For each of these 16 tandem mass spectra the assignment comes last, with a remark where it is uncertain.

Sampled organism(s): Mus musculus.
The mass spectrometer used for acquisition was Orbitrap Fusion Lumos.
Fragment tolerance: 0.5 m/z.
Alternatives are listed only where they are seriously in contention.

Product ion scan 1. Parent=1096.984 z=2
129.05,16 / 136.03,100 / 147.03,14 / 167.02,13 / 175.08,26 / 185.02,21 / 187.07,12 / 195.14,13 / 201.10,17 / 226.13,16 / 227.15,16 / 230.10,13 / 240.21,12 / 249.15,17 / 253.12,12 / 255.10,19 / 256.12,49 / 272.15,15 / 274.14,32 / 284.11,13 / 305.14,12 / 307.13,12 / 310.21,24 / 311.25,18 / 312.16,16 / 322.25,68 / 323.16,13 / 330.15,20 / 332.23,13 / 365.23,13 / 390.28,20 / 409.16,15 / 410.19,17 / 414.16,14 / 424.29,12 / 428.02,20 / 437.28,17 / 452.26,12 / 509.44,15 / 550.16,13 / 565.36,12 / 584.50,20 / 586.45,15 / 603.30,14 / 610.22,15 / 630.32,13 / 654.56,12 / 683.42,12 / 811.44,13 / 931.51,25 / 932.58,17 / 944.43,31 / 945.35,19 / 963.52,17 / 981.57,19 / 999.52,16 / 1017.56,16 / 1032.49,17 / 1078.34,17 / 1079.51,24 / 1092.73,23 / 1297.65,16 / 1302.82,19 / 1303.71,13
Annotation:
| m/z | ion |
|---|---|
| 136.03 | imm. Y |
| 175.08 | y1 or a2 |
| 185.02 | b2-H2O |
| 256.12 | b3-H2O |
| 274.14 | b3 |
| 322.25 | y2 |
| 409.16 | a4 |
| 437.28 | b4 or y3 |
| 550.16 | b5 |
| 584.50 | y4 |
| 683.42 | y5 |
| 811.44 | y6 |
| 931.51 | y7-NH3 |
| 932.58 | y7-NH3 13C |
| 1017.56 | y8-H2O |
| 1092.73 | y9 |
| 1302.82 | y11 |
| 1303.71 | y11 13C |
Peptide call: DSAYISSS(ph)PLGSHQVFDFR
Confidence in the match: 60%
Other possibilities: DSAYIS(ph)SSPLGSHQVFDFR (15%); DSAYISS(ph)SPLGSHQVFDFR (15%); DSAYISSSPLGS(ph)HQVFDFR (5%)
Same sequence; the site is what is uncertain.

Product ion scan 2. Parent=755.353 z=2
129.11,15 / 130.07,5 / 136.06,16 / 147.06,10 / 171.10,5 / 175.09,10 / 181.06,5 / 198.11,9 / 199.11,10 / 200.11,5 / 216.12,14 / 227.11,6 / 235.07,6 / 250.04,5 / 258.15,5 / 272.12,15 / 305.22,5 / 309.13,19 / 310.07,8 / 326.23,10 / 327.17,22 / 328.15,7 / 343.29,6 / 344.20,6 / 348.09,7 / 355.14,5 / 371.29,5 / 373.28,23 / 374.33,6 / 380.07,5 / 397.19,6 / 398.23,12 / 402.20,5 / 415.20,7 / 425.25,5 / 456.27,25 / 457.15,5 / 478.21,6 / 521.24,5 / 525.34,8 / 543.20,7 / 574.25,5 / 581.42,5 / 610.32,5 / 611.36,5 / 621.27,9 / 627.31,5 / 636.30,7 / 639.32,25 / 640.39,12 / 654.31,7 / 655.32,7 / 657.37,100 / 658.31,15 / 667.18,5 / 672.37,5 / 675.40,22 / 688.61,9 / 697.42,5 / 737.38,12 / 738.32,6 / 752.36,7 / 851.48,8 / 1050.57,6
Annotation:
| m/z | ion |
|---|---|
| 129.11 | y1-H2O |
| 147.06 | y1 |
| 198.11 | b2-H2O |
| 199.11 | b2-NH3 |
| 216.12 | b2 |
| 258.15 | y2-H2O |
| 326.23 | b3-H2O |
| 327.17 | b3-NH3 |
| 355.14 | y3-H2O |
| 373.28 | y3 |
| 374.33 | y3 13C |
| 397.19 | b4-H2O |
| 398.23 | b4-NH3 |
| 415.20 | b4 |
| 456.27 | y4-H3PO4 |
| 457.15 | y4-H3PO4 13C |
| 525.34 | b5-H2O |
| 543.20 | b5 |
| 654.31 | y6-H3PO4 |
| 655.32 | y5 |
| 752.36 | y6 |
Peptide call: QSQAQSKPTT(ph)PEK
Confidence in the match: 75%
Other possibilities: QSQAQSKPT(ph)TPEK (20%)
Same sequence; the site is what is uncertain.

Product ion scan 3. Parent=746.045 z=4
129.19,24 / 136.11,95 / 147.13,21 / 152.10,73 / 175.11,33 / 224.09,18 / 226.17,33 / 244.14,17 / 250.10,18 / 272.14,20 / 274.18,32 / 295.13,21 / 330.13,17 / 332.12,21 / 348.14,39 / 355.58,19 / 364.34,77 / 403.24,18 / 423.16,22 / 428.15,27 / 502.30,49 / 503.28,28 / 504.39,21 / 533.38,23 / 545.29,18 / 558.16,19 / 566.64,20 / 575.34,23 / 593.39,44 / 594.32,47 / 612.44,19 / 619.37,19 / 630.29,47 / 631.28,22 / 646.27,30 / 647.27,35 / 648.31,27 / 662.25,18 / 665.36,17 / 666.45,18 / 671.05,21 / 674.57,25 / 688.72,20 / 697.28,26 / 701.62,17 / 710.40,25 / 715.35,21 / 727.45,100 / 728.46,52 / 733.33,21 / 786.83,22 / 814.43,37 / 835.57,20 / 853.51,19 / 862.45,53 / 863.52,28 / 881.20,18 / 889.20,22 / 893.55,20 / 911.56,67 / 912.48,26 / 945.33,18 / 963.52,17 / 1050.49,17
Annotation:
| m/z | ion |
|---|---|
| 175.11 | y1 |
| 244.14 | b2 |
| 274.18 | y2 |
| 364.34 | y6 2+ |
| 403.24 | y3 |
| 502.30 | y4 |
| 558.16 | b5-NH3 |
| 575.34 | b5 |
| 630.29 | y5 |
| 631.28 | y5 13C |
| 646.27 | b6 |
| 710.40 | y6-NH3 |
| 715.35 | b7-H2O |
| 727.45 | y6 |
| 728.46 | y6 13C |
| 733.33 | b7 |
| 814.43 | y7 |
| 862.45 | b8 |
| 863.52 | b8 13C |
| 881.20 | b15 2+ |
| 911.56 | y8 |
| 912.48 | y8 13C |
| 963.52 | b9 |
| 1050.49 | b10 |
Peptide call: SRDESASETST(ph)PS(ph)EHS(ph)AAPSPQVEVR
Confidence in the match: 45%
Other possibilities: SRDESASETS(ph)T(ph)PSEHS(ph)AAPSPQVEVR (25%); SRDESASETS(ph)T(ph)PS(ph)EHSAAPSPQVEVR (10%)
Same sequence; the site is what is uncertain.

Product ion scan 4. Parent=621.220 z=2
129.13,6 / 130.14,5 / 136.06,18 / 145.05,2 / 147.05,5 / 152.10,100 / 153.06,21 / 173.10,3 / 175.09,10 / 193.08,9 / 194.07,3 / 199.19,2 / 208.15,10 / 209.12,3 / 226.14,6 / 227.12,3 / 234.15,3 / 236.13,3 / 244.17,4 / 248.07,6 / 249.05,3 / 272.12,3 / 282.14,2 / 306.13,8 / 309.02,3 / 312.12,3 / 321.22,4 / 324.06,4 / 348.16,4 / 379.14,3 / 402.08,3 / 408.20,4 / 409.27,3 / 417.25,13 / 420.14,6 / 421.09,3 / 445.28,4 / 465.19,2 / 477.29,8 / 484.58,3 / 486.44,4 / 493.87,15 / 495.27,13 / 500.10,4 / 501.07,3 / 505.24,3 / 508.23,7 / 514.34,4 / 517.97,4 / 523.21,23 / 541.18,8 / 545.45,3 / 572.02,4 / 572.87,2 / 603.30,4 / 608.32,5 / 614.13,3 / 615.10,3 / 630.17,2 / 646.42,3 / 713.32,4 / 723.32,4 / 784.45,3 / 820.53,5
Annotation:
| m/z | ion |
|---|---|
| 129.13 | y1-H2O |
| 147.05 | y1 |
| 234.15 | y2 |
| 321.22 | y3 |
| 324.06 | b3-H3PO4 |
| 408.20 | y4 |
| 421.09 | b4-H3PO4 |
| 477.29 | y5-H2O |
| 495.27 | y5 |
| 608.32 | y6 |
| 723.32 | y7 |
Peptide call: SS(ph)S(ph)PDLSSSSK
Confidence in the match: 55%
Other possibilities: S(ph)SS(ph)PDLSSSSK (40%)
Same sequence; the site is what is uncertain.

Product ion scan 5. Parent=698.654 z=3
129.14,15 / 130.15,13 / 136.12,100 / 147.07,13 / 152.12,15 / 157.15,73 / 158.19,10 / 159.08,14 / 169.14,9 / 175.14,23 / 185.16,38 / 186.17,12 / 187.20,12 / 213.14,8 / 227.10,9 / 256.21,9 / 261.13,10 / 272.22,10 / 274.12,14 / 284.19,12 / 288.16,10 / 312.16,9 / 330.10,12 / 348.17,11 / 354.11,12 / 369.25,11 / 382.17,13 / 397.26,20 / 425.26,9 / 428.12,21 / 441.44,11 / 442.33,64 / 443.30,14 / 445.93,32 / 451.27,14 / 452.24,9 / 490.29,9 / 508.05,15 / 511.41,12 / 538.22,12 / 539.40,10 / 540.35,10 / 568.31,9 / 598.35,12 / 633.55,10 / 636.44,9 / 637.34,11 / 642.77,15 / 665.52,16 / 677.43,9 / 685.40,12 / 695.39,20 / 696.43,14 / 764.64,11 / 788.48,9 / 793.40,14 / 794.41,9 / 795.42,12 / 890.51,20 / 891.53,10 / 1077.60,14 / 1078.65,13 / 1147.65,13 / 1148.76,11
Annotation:
| m/z | ion |
|---|---|
| 157.15 | a2 or y1-H2O |
| 175.14 | y1 |
| 185.16 | b2 |
| 256.21 | a3 or y5-H3PO4 2+ |
| 284.19 | b3 |
| 288.16 | y2 |
| 397.26 | y7 2+ |
| 425.26 | y4-NH3 |
| 442.33 | y4 |
| 443.30 | y4 13C |
| 511.41 | y5-H3PO4 |
| 598.35 | y6-H3PO4 |
| 695.39 | y7-H3PO4 |
| 793.40 | y7 |
| 1077.60 | y11-H3PO4 |
Peptide call: AIVSPFHS(ph)PPSTPSS(ph)PGIR
Confidence in the match: 90%

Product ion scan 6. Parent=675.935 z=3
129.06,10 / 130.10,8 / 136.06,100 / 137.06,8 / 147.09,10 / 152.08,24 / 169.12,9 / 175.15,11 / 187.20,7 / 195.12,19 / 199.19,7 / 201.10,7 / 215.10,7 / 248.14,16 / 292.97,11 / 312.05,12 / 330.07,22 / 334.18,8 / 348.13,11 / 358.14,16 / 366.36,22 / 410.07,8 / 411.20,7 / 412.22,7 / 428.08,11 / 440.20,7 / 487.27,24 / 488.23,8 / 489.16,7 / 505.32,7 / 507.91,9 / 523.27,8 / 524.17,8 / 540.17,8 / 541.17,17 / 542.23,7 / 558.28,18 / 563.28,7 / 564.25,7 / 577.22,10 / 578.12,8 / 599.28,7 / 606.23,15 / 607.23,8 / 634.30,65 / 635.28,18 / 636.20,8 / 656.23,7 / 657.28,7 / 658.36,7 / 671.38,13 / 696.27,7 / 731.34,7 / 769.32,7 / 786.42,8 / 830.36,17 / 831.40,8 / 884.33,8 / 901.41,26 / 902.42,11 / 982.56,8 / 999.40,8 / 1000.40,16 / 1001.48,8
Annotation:
| m/z | ion |
|---|---|
| 129.06 | y1-H2O |
| 136.06 | imm. Y |
| 147.09 | y1 |
| 195.12 | b2 |
| 248.14 | y2 |
| 330.07 | a3 |
| 358.14 | b3 |
| 366.36 | b6 2+ |
| 487.27 | b4 |
| 488.23 | b4 13C |
| 540.17 | y9-H2O 2+ |
| 606.23 | a5 |
| 634.30 | b5 |
| 635.28 | b5 13C |
| 656.23 | y6-H3PO4 |
| 671.38 | b12-H3PO4 2+ |
| 731.34 | b6 |
| 769.32 | y7-H3PO4 |
| 830.36 | b7 |
| 831.40 | b7 13C |
| 884.33 | y8-H3PO4 |
| 999.40 | y9-H3PO4 |
Peptide call: GHYEFPVVDDLS(ph)S(ph)GDTK
Confidence in the match: 98%

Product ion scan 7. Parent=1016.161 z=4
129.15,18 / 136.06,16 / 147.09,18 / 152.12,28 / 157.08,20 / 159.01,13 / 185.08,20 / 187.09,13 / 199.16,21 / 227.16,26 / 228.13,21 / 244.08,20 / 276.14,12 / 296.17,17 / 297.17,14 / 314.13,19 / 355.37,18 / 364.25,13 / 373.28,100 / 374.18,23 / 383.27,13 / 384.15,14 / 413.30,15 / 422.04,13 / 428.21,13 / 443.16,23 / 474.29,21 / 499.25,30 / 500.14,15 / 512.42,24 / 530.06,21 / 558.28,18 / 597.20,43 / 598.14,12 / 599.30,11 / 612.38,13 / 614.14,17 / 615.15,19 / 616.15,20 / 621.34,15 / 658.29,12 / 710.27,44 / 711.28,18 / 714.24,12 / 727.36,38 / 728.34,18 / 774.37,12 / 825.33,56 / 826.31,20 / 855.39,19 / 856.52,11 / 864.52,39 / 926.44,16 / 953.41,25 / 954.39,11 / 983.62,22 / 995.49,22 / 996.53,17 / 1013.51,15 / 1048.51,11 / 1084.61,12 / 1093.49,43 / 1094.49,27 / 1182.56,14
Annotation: -
Peptide call: unidentified

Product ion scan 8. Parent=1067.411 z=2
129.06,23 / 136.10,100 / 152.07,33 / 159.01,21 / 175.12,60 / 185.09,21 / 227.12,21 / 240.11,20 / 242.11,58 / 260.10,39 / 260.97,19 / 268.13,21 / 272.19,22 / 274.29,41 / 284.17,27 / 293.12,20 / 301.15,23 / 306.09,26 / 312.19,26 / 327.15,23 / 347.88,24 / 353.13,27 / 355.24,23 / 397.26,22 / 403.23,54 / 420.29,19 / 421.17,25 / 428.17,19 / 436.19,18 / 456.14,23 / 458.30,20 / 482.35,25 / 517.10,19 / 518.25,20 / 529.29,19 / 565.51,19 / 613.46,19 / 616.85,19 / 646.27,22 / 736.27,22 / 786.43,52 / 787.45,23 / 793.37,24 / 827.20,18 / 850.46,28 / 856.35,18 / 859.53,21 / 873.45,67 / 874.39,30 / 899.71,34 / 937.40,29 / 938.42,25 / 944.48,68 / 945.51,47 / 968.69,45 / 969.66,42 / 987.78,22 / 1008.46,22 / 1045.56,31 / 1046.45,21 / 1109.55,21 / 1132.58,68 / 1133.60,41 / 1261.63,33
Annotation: -
Peptide call: none found

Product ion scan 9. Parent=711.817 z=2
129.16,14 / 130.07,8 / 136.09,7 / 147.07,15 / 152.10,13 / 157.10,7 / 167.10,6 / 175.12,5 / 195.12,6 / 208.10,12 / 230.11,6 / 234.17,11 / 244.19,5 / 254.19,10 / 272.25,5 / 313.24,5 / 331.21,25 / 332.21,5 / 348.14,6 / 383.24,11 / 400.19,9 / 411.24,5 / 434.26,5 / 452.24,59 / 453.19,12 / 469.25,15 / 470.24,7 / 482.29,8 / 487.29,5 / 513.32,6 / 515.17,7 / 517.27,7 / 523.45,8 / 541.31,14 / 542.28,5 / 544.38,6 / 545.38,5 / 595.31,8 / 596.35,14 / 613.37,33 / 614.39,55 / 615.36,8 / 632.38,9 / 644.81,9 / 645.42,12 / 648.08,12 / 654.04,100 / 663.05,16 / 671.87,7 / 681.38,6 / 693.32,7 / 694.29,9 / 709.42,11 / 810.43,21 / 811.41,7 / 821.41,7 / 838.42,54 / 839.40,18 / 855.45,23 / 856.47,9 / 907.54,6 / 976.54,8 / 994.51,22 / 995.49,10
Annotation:
| m/z | ion |
|---|---|
| 129.16 | a1 or y1-H2O |
| 147.07 | y1 |
| 234.17 | y2 |
| 254.19 | b2 |
| 313.24 | y3-H2O |
| 331.21 | y3 |
| 383.24 | b3 |
| 400.19 | y4-H3PO4 |
| 452.24 | b4-H2O |
| 470.24 | b4 |
| 487.29 | y5-H3PO4 |
| 513.32 | a5 |
| 541.31 | b5 |
| 542.28 | b5 13C |
| 663.05 | precursor-H3PO4 2+ |
| 681.38 | a7 |
| 709.42 | b7 |
| 810.43 | a8 |
| 821.41 | b8-NH3 |
| 838.42 | b8 |
| 839.40 | b8 13C |
| 855.45 | y9-H3PO4 |
| 856.47 | y9-H3PO4 13C |
| 907.54 | b9-H2O |
| 994.51 | b10-H3PO4 |
| 995.49 | b10-H3PO4 13C |
Peptide call: RPESAPAESS(ph)PSK
Confidence in the match: 75%
Other possibilities: RPESAPAES(ph)SPSK (20%)
Same sequence; the site is what is uncertain.

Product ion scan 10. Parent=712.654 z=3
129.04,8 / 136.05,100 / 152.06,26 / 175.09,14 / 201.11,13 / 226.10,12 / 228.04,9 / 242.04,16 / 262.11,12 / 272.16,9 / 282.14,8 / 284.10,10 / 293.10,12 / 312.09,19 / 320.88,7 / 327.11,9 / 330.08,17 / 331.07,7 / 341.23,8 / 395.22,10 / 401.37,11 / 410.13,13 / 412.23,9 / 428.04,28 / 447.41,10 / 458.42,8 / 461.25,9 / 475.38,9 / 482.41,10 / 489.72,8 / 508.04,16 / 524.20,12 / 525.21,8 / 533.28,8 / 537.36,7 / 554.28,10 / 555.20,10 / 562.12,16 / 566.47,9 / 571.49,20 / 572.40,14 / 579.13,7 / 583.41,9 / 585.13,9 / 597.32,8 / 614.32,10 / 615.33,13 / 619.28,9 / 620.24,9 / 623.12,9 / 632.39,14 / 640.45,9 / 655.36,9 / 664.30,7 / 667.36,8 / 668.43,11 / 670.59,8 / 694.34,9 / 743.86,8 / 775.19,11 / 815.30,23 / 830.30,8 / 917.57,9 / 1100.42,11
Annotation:
| m/z | ion |
|---|---|
| 175.09 | y1 |
| 262.11 | y2 |
| 284.10 | a3 |
| 312.09 | b3 |
| 320.88 | y6-H3PO4 2+ |
| 327.11 | b4-H3PO4 |
| 524.20 | b5 |
| 554.28 | y5-NH3 |
| 571.49 | y5 |
| 640.45 | y6-H3PO4 |
| 668.43 | b7-H3PO4 |
Peptide call: SGS(ph)IVELLAGGGSSCS(ph)PVLSR
Confidence in the match: 50%
Other possibilities: S(ph)GSIVELLAGGGSSCS(ph)PVLSR (35%); SGSIVELLAGGGS(ph)SCS(ph)PVLSR (5%)
Same sequence; the site is what is uncertain.

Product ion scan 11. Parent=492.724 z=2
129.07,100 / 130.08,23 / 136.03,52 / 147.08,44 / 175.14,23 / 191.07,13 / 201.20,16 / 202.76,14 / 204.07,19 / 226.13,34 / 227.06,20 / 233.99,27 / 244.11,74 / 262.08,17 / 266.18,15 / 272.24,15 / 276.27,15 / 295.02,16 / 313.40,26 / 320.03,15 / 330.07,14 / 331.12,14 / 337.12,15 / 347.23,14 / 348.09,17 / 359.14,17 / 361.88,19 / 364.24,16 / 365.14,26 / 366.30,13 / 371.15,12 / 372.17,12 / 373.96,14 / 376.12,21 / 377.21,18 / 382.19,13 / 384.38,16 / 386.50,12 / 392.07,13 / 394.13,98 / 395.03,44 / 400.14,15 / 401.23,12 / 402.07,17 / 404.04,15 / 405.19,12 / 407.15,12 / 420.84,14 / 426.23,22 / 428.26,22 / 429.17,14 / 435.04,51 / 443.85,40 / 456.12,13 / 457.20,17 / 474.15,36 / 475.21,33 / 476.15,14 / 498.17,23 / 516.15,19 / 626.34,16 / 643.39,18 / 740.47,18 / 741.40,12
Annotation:
| m/z | ion |
|---|---|
| 129.07 | y1-H2O |
| 147.08 | y1 |
| 226.13 | b2-H2O or y2-H2O |
| 244.11 | y2 or b2 |
| 359.14 | b3 |
| 400.14 | y4-H3PO4 |
| 443.85 | precursor-H3PO4 2+ |
| 498.17 | y4 |
| 626.34 | y5 |
| 643.39 | y6-H3PO4 or b6-H3PO4 |
| 740.47 | b7-H3PO4 |
Peptide call: KDDKS(ph)SPK
Confidence in the match: 65%
Other possibilities: KDDKSS(ph)PK (35%)
Same sequence; the site is what is uncertain.

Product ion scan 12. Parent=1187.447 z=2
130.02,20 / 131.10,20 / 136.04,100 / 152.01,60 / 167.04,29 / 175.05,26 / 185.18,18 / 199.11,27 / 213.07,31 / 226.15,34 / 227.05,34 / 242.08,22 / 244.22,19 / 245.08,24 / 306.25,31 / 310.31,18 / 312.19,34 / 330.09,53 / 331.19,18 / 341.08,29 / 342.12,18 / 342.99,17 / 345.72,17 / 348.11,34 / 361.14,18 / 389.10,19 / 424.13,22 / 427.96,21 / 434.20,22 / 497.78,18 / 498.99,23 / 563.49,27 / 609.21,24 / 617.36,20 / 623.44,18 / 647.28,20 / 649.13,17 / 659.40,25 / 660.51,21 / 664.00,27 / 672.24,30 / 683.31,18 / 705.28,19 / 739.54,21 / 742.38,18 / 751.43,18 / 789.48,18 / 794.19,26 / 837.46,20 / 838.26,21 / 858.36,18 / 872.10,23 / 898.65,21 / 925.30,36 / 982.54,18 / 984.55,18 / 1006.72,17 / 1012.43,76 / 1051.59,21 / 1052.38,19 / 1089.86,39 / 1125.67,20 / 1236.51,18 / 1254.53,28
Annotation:
| m/z | ion |
|---|---|
| 175.05 | y1 |
| 242.08 | b2 |
| 306.25 | y2 |
| 434.20 | y3 |
| 563.49 | y10 2+ or y4 |
| 647.28 | y5-NH3 |
| 683.31 | b6-H3PO4 |
| 751.43 | y6 |
| 838.26 | y7 |
| 925.30 | y8 |
| 1012.43 | y9 |
| 1125.67 | y10 |
| 1236.51 | y11-H2O |
| 1254.53 | y11 |
Peptide call: IQQDS(ph)ES(ph)GDELSSSSTEQMR
Confidence in the match: 98%

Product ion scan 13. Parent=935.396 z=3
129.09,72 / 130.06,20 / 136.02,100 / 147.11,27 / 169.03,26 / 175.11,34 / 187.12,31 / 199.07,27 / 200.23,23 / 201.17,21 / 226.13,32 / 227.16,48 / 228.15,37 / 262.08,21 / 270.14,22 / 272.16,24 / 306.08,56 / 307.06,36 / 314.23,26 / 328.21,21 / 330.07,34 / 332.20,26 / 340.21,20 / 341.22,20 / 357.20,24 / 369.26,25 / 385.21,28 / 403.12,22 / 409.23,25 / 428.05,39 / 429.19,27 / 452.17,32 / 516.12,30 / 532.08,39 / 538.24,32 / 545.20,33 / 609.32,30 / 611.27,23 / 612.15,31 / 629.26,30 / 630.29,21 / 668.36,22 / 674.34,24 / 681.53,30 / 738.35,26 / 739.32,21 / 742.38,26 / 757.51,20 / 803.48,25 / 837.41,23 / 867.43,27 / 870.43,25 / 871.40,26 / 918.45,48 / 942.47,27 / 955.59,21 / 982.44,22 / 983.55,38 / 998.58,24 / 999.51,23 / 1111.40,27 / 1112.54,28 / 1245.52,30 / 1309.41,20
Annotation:
| m/z | ion |
|---|---|
| 175.11 | y1 |
| 262.08 | y2 |
| 409.23 | y3 |
| 538.24 | y4 |
| 609.32 | y5 |
| 738.35 | y6 |
| 757.51 | b7 |
| 867.43 | y7 |
| 870.43 | b8 |
| 955.59 | a9 |
| 982.44 | y8 |
| 983.55 | b9 |
| 1111.40 | y9 |
| 1112.54 | b10 |
| 1309.41 | y11-H3PO4 |
Peptide call: KLPSESDLLEGEVT(ph)DEDEEAEM(ox)SR
Confidence in the match: 99%

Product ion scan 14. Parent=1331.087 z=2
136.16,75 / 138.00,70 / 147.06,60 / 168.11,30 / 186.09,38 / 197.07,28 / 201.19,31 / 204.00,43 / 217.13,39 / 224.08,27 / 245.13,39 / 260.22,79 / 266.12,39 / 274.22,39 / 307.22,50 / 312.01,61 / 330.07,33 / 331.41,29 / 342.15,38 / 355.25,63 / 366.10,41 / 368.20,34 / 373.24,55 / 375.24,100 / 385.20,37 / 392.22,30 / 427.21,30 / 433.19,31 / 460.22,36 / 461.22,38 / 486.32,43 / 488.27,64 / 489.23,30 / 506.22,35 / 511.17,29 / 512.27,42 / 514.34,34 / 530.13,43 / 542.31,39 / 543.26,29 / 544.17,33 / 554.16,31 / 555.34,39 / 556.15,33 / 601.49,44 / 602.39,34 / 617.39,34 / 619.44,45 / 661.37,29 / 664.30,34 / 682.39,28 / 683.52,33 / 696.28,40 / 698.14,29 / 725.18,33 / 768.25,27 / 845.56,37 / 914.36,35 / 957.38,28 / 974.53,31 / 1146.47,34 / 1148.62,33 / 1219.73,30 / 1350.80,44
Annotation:
| m/z | ion |
|---|---|
| 147.06 | y1 |
| 260.22 | y2 |
| 274.22 | b3 |
| 375.24 | y3 |
| 488.27 | y4 |
| 554.16 | b7-H2O |
| 601.49 | y5 |
| 845.56 | y7 |
| 957.38 | y8-NH3 |
| 974.53 | y8 |
| 1148.62 | y10 |
| 1219.73 | y11 |
| 1350.80 | y12 |
Peptide call: EGSPGSGSS(ph)PFQLMASSEEDIIDLK
Confidence in the match: 65%
Other possibilities: EGS(ph)PGSGSSPFQLMASSEEDIIDLK (10%); EGSPGSGS(ph)SPFQLMASSEEDIIDLK (10%); EGSPGS(ph)GSSPFQLMASSEEDIIDLK (10%)
Same sequence; the site is what is uncertain.

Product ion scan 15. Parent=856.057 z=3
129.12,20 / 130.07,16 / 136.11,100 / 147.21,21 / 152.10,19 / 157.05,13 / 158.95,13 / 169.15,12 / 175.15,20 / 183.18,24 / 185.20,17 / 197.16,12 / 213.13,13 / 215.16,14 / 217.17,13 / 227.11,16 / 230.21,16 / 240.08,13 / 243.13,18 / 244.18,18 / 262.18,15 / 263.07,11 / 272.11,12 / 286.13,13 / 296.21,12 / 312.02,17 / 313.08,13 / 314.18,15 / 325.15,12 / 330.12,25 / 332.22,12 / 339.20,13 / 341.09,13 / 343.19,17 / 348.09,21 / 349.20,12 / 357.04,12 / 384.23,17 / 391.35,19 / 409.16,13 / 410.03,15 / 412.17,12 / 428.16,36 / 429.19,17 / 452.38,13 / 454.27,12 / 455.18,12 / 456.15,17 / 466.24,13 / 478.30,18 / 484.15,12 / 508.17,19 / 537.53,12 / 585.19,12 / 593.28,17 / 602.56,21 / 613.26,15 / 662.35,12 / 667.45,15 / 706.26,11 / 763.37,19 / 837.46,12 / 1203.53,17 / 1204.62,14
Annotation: -
Peptide call: no peptide assigned

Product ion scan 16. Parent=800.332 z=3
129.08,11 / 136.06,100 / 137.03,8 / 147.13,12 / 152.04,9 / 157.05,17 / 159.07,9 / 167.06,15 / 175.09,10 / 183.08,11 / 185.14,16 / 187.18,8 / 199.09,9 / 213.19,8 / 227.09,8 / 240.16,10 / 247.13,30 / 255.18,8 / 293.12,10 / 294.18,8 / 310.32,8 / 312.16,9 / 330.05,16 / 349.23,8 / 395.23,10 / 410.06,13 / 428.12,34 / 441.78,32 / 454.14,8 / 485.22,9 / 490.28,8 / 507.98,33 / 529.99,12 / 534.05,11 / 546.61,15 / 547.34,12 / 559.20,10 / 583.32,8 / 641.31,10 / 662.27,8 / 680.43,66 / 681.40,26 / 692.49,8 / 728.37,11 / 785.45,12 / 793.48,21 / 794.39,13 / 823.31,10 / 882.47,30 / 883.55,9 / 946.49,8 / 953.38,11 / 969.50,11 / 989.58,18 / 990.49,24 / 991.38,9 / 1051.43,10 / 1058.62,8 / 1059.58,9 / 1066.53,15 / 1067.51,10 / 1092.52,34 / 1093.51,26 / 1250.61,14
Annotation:
| m/z | ion |
|---|---|
| 157.05 | b3-H3PO4 2+ or y1-H2O |
| 175.09 | y1 |
| 227.09 | b2-NH3 |
| 312.16 | y3-NH3 |
| 441.78 | y10 2+ |
| 485.22 | y11 2+ |
| 490.28 | b4-H2O |
| 534.05 | y12 2+ |
| 641.31 | y7 |
| 728.37 | y8 |
| 785.45 | y9 |
| 882.47 | y10 |
| 883.55 | y10 13C |
| 946.49 | y19 2+ |
| 969.50 | y11 |
| 1051.43 | b9-H3PO4 |
| 1066.53 | y12 |
| 1067.51 | y12 13C |
| 1250.61 | y14 |
Peptide call: SRS(ph)PS(ph)PS(ph)PLPSPSPGSGPSAGPR
Confidence in the match: 65%
Other possibilities: S(ph)RSPS(ph)PS(ph)PLPSPSPGSGPSAGPR (10%); SRS(ph)PSPS(ph)PLPS(ph)PSPGSGPSAGPR (5%)
Same sequence; the site is what is uncertain.